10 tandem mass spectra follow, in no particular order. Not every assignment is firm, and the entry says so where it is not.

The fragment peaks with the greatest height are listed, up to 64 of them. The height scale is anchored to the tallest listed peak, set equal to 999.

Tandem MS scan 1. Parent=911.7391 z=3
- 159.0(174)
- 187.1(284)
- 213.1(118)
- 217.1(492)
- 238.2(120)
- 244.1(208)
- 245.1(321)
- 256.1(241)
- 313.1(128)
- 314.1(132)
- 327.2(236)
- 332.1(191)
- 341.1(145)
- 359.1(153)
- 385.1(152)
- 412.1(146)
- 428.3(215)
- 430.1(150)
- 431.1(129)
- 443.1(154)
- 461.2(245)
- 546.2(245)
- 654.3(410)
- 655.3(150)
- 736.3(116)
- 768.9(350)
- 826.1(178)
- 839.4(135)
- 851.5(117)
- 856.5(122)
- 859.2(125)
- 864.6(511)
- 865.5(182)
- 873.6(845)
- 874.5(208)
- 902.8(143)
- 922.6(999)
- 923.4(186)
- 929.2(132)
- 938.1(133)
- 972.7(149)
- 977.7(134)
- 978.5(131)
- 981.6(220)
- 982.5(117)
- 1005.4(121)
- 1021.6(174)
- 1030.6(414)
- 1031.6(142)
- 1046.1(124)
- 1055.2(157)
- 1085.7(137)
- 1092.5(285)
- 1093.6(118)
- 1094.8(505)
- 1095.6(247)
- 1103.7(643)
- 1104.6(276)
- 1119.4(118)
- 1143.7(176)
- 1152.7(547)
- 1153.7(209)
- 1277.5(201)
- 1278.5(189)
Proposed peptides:
- GEGDAPFSEPGTTSTQR[Label:13C(6)15N(4)]PSS[Phospho]PETATK[Label:13C(6)15N(2)] (prob. 80%)
- GEGDAPFSEPGTTSTQR[Label:13C(6)15N(4)]PS[Phospho]SPETATK[Label:13C(6)15N(2)] (prob. 10%)
Neutral mass: 2732.195 Da
Peaks accounted for, assuming the first:
a2 159.0
b2 187.1
y2-H2O 238.2
b3 244.1
y2 256.1
y3 327.2
b4-H2O 341.1
b4 359.1
b5-H2O 412.1
y4 428.3
b5 430.1
y6 654.3
y6 isotope 655.3
y21^3 768.9
b17^2 864.6
y17-H3PO4^2 or y16^2 873.6
y17^2 922.6
y18-H3PO4^2 938.1
y19-H3PO4^2 981.6
y9 1005.4
y19-H2O^2 1021.6
y19^2 1030.6
y20-H3PO4^2 1055.2
y21-H3PO4^2 or y20^2 1103.7
y21-H2O^2 1143.7
y21^2 1152.7

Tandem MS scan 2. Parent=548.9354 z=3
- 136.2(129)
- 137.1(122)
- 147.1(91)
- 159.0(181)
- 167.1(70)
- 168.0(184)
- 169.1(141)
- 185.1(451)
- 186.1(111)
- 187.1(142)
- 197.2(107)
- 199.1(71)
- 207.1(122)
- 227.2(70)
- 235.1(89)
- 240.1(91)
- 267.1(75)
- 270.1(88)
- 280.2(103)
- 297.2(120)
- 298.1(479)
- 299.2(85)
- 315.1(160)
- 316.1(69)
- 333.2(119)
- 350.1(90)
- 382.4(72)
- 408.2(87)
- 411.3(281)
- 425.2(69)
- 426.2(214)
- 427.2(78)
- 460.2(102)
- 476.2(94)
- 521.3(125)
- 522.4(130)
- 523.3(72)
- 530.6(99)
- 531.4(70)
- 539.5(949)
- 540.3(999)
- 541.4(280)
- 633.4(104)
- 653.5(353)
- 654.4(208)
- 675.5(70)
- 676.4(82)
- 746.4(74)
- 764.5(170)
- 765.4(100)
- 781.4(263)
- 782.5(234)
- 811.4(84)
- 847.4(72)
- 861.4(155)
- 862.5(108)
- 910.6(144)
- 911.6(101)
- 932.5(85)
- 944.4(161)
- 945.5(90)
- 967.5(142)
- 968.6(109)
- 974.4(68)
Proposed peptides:
- T[Phospho]TLLELGAVEPLT[Phospho]K (prob. 75%)
- TT[Phospho]LLELGAVEPLT[Phospho]K (prob. 20%)
Neutral mass: 1643.784 Da
Peaks accounted for, assuming the first:
y1 147.1
b2-H3PO4 185.1
b3-H3PO4 298.1
b4-H3PO4 411.3
y4-NH3 521.3
b5-H3PO4 540.3
b5-H3PO4 isotope 541.4
b6-H3PO4 653.5
b8-H3PO4 781.4
b8-H2O 861.4
b8-H2O isotope 862.5

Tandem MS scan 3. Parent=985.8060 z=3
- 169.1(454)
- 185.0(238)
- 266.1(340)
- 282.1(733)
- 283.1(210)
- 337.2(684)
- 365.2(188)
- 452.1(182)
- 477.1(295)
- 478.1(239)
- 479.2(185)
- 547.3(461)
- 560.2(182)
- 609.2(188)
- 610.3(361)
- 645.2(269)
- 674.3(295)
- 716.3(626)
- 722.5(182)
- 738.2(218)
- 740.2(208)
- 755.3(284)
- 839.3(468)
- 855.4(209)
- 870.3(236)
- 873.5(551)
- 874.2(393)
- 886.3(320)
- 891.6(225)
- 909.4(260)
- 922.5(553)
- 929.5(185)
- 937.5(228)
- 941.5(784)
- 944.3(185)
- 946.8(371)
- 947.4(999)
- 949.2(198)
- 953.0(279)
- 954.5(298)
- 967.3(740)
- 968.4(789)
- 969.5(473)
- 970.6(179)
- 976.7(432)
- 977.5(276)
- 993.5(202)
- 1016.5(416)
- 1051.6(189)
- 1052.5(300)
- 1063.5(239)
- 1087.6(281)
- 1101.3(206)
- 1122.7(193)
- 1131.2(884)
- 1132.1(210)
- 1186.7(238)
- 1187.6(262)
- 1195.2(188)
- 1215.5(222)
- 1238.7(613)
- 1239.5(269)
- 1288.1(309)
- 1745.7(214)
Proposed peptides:
- QGPVSQSATQQPVTADK[Label:13C(6)15N(2)]QQGHEPVS[Phospho]PR[Label:13C(6)15N(4)] (prob. 99%)
Calculated mass: 2954.4002 Da | Error: -1.4 ppm | Share of listed intensity explained: 40% | Bond coverage: 7 of 26 | Neutral mass: 2954.396 Da | Stretches of unproven order: Q1-A8, T9-Q11, V13-Q19, G20-E22, P23-S25
Peaks accounted for:
b2-NH3 169.1
y1 185.0
b3-NH3 266.1
y2 282.1
b4-NH3 365.2
b5-NH3 452.1
y5-H3PO4 547.3
y5 645.2
b8-NH3 or y12^2 738.2
b8 755.3
b9-NH3 839.3
y8-H3PO4 870.3
y15^2 874.2
y16^2 922.5
y8 968.4
y8 isotope 969.5
y20-H3PO4^2 1087.6
y19^2 1101.3
y21-H3PO4^2 1131.2
y22-H3PO4^2 1195.2
y23-H3PO4^2 1238.7
y23^2 or y24-H3PO4^2 1288.1

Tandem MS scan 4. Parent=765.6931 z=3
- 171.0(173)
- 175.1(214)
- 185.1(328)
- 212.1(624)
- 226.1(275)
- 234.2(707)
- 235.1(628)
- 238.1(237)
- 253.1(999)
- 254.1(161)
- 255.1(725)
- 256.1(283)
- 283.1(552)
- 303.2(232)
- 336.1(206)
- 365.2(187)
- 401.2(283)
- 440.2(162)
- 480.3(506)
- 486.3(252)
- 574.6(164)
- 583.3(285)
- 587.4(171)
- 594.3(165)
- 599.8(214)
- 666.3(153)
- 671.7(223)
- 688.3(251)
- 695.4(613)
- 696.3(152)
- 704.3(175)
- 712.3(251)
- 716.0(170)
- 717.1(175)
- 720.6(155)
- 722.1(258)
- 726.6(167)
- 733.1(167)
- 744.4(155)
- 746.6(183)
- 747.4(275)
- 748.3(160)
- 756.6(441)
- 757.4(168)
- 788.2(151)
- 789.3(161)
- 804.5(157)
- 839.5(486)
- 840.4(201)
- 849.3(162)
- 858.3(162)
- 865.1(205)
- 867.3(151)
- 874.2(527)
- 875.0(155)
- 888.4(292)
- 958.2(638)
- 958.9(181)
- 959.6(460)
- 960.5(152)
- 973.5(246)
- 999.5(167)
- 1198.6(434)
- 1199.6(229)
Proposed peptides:
- GPGAPAS[Phospho]PSASHPQGLDTTPK[Label:13C(6)15N(2)]PH (prob. 95%)
Calculated mass: 2294.0572 Da | Error: +0.1 ppm | Share of listed intensity explained: 38% | Bond coverage: 10 of 22 | Neutral mass: 2294.057 Da | Stretches of unproven order: G1-G3, A6-S7, P8-H12, P13-Q14, G15-D17, P20-K21, P22-H23
Peaks accounted for:
b3 212.1
y2 253.1
a4 255.1
b4 283.1
y4 486.3
y5 587.4
y11^2 599.8
y6 688.3
y20^3 695.4
b9-H3PO4 704.3
parent-H3PO4^3 733.1
b17^2 804.5
y16^2 839.5
y17-H3PO4^2 874.2
y18^2 958.9
y9 973.5
y11 1198.6
y11 isotope 1199.6

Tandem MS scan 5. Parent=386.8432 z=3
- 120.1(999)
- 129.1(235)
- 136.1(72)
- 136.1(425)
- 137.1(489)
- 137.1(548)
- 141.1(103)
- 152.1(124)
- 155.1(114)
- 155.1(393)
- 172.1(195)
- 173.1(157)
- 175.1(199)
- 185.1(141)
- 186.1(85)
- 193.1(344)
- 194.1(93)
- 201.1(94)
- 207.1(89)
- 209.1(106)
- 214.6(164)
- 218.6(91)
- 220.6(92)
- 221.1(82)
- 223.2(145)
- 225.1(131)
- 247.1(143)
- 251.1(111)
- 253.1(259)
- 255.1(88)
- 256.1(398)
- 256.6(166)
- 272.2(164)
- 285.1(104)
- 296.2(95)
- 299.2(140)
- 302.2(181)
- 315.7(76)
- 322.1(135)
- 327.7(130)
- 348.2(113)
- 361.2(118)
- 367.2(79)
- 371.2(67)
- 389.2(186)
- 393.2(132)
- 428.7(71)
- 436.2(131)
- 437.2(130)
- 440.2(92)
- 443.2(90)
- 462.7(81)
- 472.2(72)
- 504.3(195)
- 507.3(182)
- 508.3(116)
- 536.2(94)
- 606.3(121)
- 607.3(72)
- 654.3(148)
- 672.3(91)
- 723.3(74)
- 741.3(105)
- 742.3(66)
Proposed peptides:
- K[Label:13C(6)15N(2)]DHS[Phospho]VDSFK[Label:13C(6)15N(2)] (prob. 90%)
- K[Label:13C(6)15N(2)]DHSVDS[Phospho]FK[Label:13C(6)15N(2)] (prob. 10%)
Calculated mass: 1157.5089 Da | Error: -1.0 ppm | Share of listed intensity explained: 27% | Bond coverage: 3 of 8 | Neutral mass: 1157.508 Da | Stretches of unproven order: K1-V5, D6-S7
Peaks accounted for, assuming the first:
imm(F) 120.1
y1-H2O 137.1
y1 155.1
y2-NH3 285.1
y2 302.2
a3 361.2
y3 or b3 389.2
y4 504.3
b6-H3PO4 or y6-H3PO4 672.3

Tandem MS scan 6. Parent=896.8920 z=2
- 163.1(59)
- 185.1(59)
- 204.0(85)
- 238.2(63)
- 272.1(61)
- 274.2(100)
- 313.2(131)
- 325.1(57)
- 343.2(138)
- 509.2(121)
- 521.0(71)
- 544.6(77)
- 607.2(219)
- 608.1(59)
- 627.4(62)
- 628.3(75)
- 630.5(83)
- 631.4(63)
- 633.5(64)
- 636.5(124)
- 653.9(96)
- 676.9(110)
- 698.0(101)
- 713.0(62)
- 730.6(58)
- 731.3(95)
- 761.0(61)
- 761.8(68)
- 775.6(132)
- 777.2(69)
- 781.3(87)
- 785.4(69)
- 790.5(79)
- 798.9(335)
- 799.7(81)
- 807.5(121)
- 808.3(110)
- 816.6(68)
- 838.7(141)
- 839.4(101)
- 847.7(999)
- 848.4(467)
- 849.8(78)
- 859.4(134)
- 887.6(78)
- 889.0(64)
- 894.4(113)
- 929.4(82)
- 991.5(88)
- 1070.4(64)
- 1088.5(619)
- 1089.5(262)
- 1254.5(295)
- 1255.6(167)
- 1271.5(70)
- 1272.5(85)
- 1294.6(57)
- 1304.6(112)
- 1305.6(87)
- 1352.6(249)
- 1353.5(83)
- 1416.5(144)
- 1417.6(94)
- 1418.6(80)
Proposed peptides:
- K[Label:13C(6)15N(2)]HS[Phospho]PS[Phospho]PPPPTPTESR[Label:13C(6)15N(4)] (prob. 99%)
Calculated mass: 1791.7713 Da | Error: -1.0 ppm | Share of listed intensity explained: 45% | Bond coverage: 8 of 14 | Neutral mass: 1791.769 Da | Stretches of unproven order: K1-H2, P8-E13
Peaks accounted for:
y1 185.1
y2 272.1
b2 274.2
b3-H3PO4 343.2
b5-H3PO4 607.2
b5-H3PO4 isotope 608.1
y12^2 676.9
b6-NH3 785.4
parent-H3PO4^2 847.7
y8 894.4
y9 991.5
y10-H2O 1070.4
y10 1088.5
y10 isotope 1089.5
y12-H3PO4 1254.5
y11 1255.6
b12-H3PO4 1294.6
y12 1352.6
y12 isotope 1353.5

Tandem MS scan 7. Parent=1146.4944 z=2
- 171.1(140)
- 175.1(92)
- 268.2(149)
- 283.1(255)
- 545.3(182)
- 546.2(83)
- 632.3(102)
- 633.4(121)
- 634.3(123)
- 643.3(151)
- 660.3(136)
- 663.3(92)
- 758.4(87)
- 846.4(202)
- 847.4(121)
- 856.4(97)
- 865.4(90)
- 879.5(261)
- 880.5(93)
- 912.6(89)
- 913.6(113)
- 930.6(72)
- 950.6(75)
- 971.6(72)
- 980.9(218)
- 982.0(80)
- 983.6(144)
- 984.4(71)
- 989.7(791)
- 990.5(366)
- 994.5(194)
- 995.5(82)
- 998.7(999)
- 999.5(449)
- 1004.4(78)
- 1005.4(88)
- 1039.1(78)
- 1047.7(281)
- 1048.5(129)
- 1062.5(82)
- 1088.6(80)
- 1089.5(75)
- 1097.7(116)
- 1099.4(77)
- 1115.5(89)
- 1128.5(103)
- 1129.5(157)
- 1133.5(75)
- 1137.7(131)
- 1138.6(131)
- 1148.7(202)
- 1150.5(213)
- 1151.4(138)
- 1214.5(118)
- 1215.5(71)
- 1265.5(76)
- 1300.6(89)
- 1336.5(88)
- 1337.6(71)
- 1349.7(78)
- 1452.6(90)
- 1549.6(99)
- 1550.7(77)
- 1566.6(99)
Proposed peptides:
- VVPGQFDDADSS[Phospho]DSENR[Label:13C(6)15N(4)]DLK[Label:13C(6)15N(2)] (prob. 75%)
- VVPGQFDDADS[Phospho]SDSENR[Label:13C(6)15N(4)]DLK[Label:13C(6)15N(2)] (prob. 20%)
Neutral mass: 2290.974 Da
Peaks accounted for, assuming the first:
a2 171.1
y2 or a3 268.2
y11-H3PO4^2 633.4
y5 663.3
y7 879.5
y7 isotope 880.5
b9-NH3 912.6
y8 994.5
y8 isotope 995.5
y18-H3PO4^2 or y17^2 998.7
y18^2 1047.7
parent-H3PO4^2 1097.7
parent-H2O^2 1137.7
y10-H3PO4 1150.5
y10-H3PO4 isotope 1151.4
y11-H3PO4 1265.5
y12-H3PO4 1336.5
y12-H3PO4 isotope 1337.6
y13 1549.6
y13 isotope 1550.7
y14-H3PO4 1566.6

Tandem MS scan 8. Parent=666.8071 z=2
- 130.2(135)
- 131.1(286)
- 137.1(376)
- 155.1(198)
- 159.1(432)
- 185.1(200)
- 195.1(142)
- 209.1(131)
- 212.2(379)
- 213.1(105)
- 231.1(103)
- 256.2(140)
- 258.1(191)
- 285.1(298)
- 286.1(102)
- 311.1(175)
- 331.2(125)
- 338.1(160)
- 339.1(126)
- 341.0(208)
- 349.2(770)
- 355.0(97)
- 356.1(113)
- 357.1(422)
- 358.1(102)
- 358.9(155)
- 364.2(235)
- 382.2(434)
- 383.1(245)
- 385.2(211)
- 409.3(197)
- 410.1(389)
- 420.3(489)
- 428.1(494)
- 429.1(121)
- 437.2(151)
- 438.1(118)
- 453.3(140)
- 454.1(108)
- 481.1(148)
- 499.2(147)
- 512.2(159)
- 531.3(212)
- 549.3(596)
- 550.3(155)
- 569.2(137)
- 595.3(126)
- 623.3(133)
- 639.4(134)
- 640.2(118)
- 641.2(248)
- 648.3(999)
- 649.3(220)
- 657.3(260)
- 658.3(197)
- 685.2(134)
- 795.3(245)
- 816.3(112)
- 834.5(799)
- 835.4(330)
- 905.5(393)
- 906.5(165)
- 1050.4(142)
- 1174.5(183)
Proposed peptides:
- ASLSSSSSGAAS[Phospho]LK (prob. 40%)
- NPTSHRAGT[Phospho]GRV (prob. 15%)
- ASLSS[Phospho]SSSGAASLK (prob. 5%)
- ASLS[Phospho]SSSSGAASLK (prob. 5%)
- other (prob. 35%)
Neutral mass: 1331.600 Da
Peaks accounted for, assuming the first:
y1-NH3 130.2
a2 131.1
b2 159.1
a4 331.2
b4-H2O 341.0
y7^2 357.1
y3-H2O 409.3
b5-H2O 428.1
b5-H2O isotope 429.1
y4-NH3 481.1
y11^2 531.3
y5 569.2
y12 1174.5

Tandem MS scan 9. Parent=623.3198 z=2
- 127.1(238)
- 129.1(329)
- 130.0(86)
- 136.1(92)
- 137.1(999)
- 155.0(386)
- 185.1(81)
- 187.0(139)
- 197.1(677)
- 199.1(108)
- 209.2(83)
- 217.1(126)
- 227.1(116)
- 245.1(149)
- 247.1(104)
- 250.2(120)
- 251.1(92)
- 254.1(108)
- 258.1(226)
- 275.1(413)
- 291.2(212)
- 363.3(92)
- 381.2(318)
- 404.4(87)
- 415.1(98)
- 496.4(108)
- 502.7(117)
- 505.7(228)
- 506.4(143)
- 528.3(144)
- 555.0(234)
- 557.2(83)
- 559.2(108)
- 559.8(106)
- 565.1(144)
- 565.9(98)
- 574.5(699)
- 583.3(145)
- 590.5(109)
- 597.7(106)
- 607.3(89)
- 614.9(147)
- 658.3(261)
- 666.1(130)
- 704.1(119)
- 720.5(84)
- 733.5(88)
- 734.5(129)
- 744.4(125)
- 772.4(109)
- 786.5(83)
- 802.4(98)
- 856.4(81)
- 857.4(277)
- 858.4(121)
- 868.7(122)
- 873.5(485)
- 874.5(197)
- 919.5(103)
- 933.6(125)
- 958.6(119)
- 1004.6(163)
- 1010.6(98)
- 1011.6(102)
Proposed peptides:
- HHAS[Phospho]ISELK[Label:13C(6)15N(2)]K[Label:13C(6)15N(2)] (prob. 60%)
- HHASIS[Phospho]ELK[Label:13C(6)15N(2)]K[Label:13C(6)15N(2)] (prob. 40%)
Neutral mass: 1244.625 Da
Peaks accounted for, assuming the first:
y1-H2O 137.1
y1 155.0
a2 247.1
b2 275.1
y2 291.2
y3 404.4
b4-H3PO4 415.1
b5-H3PO4 528.3
y9^2 555.0
parent-H3PO4^2 574.5
y6 733.5
b7-H3PO4 744.4
y7-H3PO4 802.4
b8-H3PO4 857.4
b8-H3PO4 isotope 858.4
y8-H3PO4 873.5
y8-H3PO4 isotope 874.5
y9-H3PO4 1010.6

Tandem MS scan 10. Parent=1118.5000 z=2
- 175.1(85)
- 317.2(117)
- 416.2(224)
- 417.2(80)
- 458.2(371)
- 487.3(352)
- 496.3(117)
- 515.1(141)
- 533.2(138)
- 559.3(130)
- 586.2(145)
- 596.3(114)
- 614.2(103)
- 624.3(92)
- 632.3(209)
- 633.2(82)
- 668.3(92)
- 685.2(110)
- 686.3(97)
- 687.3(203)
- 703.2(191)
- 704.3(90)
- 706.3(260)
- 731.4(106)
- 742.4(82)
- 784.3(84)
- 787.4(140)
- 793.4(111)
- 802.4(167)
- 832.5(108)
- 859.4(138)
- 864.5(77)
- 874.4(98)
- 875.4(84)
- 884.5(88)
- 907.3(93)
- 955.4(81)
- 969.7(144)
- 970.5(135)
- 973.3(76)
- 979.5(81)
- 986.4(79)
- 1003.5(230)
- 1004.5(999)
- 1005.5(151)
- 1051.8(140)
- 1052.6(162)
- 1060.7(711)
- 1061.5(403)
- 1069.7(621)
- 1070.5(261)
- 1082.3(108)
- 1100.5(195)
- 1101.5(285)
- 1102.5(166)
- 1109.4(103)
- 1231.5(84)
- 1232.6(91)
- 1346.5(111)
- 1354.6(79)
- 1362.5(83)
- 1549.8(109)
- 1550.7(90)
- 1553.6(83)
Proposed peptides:
- EAGLSQS[Phospho]HDDLSNATATPSVR (prob. 80%)
- EAGLS[Phospho]QSHDDLSNATATPSVR (prob. 20%)
Neutral mass: 2234.985 Da
Peaks accounted for, assuming the first:
y1 175.1
y4 or b5 458.2
y5 559.3
b6 586.2
y7 731.4
y14^2 742.4
y8-H2O 784.3
y8 802.4
y17-H3PO4^2 884.5
b9-H3PO4 907.3
y19-H3PO4^2 969.7
y10-NH3 986.4
y10 1003.5
parent-H3PO4^2 1069.7
parent-H2O^2 1109.4
y12 1231.5
y13 1346.5

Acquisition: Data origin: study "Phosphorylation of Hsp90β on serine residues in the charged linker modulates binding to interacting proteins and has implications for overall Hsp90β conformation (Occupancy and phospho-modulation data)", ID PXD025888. In terms of species, the sample is from Homo sapiens. Instrument for these spectra: Orbitrap Fusion. MS2 resolution: low (0.5 m/z tolerance).